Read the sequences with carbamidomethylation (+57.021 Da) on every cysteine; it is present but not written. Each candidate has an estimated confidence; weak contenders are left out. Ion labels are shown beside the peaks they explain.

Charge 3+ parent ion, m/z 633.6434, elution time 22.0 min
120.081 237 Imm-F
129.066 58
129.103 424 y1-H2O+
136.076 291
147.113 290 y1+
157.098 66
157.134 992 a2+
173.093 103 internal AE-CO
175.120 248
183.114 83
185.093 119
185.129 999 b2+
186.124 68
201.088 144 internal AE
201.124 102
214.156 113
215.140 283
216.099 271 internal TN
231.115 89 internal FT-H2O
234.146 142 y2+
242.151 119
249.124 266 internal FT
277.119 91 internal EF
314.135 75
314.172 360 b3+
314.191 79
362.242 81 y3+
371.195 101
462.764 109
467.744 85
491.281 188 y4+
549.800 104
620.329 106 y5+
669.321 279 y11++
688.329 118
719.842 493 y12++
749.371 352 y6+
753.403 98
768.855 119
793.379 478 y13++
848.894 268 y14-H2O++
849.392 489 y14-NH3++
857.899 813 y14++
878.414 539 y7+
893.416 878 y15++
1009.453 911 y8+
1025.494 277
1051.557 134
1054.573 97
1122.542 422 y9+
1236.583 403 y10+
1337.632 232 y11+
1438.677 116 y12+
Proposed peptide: IAEFTTNLMEEEEKSK
Chance of being right: 99%
Mods: none | Calculated mass: 1897.8979 Da | Precursor neutral mass: 1897.908 Da | Stretches of unproven order: none

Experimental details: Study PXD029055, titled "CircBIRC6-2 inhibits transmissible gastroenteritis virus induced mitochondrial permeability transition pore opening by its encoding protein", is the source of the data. The biological source of the sample is Sus scrofa domesticus. Protein cleavage by trypsin. Peptides were fragmented with HCD and the spectra were recorded on Orbitrap Fusion Lumos.